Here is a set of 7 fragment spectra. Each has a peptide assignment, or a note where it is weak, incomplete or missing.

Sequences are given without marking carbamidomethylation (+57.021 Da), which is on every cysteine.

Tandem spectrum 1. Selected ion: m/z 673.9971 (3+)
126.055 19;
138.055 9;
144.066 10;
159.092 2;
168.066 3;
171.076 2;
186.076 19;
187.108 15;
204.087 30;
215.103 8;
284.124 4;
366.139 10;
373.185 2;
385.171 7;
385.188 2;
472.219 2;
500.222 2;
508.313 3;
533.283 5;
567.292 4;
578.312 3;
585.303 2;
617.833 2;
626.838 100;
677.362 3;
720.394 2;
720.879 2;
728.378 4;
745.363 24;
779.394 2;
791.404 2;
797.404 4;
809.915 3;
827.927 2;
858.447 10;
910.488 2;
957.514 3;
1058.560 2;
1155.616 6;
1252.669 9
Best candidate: DVSTPPTVLPDNFPR plus O-linked sugar of composition HexNAc1Hex1 (+365.132 Da), site not determined
Est. probability: 90%
Ions assigned:
y4+ 533.283
y6+ 745.363
y6++ 373.185
y7+ 858.447
y8+ 957.514
y9+ 1058.560
y10+ 1155.616
y10++ 578.312
y11+ 1252.669
y11++ 626.838
y12++ 677.362
y13++ 720.879
b2+ 215.103
b8+ 797.404
b9+ 910.488
y11-H2O++ 617.833
b3-H2O+ 284.124
b4-H2O+ 385.171
b8-H2O+ 779.394
a2+ 187.108
HexNAc fragment oxonium 138.055
HexNAc fragment oxonium 144.066
HexNAc-2H2O oxonium 168.066
HexNAc-H2O oxonium 186.076
HexNAc oxonium 204.087
HexHexNAc oxonium 366.139
Y0++ 827.927
internal PPTVL 508.313

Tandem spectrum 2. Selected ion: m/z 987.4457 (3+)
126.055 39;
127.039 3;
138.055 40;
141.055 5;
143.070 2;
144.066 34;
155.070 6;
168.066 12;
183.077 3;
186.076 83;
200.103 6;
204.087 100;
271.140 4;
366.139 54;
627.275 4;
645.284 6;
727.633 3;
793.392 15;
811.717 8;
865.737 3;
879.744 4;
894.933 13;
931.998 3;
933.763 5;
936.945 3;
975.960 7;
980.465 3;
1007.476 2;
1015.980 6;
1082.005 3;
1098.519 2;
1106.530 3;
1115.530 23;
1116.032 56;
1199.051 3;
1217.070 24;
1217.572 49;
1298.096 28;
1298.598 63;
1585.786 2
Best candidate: no reliable match

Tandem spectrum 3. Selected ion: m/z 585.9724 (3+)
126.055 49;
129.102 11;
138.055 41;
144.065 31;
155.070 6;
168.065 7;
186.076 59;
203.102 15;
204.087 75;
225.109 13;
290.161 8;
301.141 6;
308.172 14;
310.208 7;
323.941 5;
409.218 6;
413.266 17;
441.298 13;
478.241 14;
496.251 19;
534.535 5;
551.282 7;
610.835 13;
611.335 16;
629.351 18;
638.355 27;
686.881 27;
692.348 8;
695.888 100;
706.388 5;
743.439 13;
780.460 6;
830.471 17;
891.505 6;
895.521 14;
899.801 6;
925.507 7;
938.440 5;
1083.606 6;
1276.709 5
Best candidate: GIHTSPLGKPSLSP plus O-linked sugar of composition HexNAc1Hex1 (+365.132 Da), site not determined
Est. probability: 90%
Ions assigned:
y2+ 203.102
y9+ 895.521
y11+ 1083.606
y12++ 610.835
b3+ 308.172
b4+ 409.218
b5+ 496.251
b7+ 706.388
b9+ 891.505
b13++ 638.355
y6-NH3+ 611.335
y8-H2O+ 780.460
b3-H2O+ 290.161
b5-H2O+ 478.241
b13-H2O++ 629.351
HexNAc fragment oxonium 138.055
HexNAc fragment oxonium 144.065
HexNAc-2H2O oxonium 168.065
HexNAc-H2O oxonium 186.076
HexNAc oxonium 204.087
Y0++ 695.888

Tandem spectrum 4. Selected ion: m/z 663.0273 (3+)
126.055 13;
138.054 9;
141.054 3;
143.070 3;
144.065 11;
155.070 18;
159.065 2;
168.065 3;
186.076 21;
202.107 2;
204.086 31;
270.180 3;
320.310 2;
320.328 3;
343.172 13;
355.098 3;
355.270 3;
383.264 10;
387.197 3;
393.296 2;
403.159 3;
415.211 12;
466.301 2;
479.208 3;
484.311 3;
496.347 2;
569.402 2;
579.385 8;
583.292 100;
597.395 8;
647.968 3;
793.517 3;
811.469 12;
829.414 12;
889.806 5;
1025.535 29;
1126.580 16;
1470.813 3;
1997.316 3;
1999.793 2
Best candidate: no reliable match

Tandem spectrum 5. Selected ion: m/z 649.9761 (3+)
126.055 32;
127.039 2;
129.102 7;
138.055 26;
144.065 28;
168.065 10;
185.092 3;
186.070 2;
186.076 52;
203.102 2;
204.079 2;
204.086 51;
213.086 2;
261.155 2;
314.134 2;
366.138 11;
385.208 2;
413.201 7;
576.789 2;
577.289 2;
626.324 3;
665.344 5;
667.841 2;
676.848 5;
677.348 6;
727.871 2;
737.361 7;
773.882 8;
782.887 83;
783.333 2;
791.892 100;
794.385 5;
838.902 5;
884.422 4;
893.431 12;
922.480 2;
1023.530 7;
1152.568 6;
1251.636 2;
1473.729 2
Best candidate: ETTVETKETTTTNK with O-linked sugar of composition HexNAc1Hex1 (+365.132 Da); the site is not settled
Est. probability: 90%
Ions assigned:
y2+ 261.155
y6+ 665.344
y7+ 794.385
y8+ 922.480
y9+ 1023.530
y10+ 1152.568
y10++ 576.789
y11+ 1251.636
y11++ 626.324
y12++ 676.848
y1-H2O+ 129.102
y12-H2O++ 667.841
b2-H2O+ 213.086
b3-H2O+ 314.134
b4-H2O+ 413.201
a2+ 203.102
HexNAc fragment oxonium 138.055
HexNAc fragment oxonium 144.065
HexNAc-2H2O oxonium 168.065
HexNAc-H2O oxonium 186.076
HexNAc oxonium 204.086
HexHexNAc oxonium 366.138
Y0++ 791.892
Y1++ 893.431
y10++ iso1 577.289
y12++ iso1 677.348

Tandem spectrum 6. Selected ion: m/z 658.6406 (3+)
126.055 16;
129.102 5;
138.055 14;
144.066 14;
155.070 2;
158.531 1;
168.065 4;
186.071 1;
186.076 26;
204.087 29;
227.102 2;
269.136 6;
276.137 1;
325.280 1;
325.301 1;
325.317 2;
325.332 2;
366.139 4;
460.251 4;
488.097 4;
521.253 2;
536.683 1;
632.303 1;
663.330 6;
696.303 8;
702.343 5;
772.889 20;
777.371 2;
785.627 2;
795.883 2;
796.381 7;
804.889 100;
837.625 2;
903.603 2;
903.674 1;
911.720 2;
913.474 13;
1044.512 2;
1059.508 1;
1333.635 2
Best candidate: not identified

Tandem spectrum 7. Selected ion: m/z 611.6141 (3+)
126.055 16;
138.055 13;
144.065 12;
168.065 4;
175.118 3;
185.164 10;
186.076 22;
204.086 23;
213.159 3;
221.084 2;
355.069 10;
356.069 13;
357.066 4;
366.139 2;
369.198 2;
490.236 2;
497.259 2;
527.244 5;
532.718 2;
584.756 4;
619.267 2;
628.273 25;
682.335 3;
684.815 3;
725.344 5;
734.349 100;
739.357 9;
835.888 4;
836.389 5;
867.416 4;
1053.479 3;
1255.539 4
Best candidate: VIS[Glycan:O-HexNAc1Hex1]DGEQGGQQGHR
Est. probability: 90%
Ions assigned:
y1+ 175.118
y3+ 369.198
y4+ 497.259
y6+ 682.335
y7+ 739.357
y8+ 867.416
y10+ 1053.479
y10++ 527.244
y11++ 584.756
y12+ 1255.539
y12++ 628.273
y13++ 684.815
b2+ 213.159
y12-H2O++ 619.267
a2+ 185.164
HexNAc fragment oxonium 138.055
HexNAc fragment oxonium 144.065
HexNAc-2H2O oxonium 168.065
HexNAc-H2O oxonium 186.076
HexNAc oxonium 204.086
HexHexNAc oxonium 366.139
Y0++ 734.349
Y1++ 835.888
Y1++ iso1 836.389

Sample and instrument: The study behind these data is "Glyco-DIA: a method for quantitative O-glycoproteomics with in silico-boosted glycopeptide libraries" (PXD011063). Biological source: Homo sapiens. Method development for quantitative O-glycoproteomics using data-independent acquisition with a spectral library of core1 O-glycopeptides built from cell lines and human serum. Sample conditions: material: serum; depletion: top 12 abundant proteins depleted; extract: Jacalin lectin enrichment (T/Tn glycopeptides), high-pH fractionated. The peptides result from digestion with trypsin. Recorded with HCD fragmentation (instrument: Orbitrap Fusion).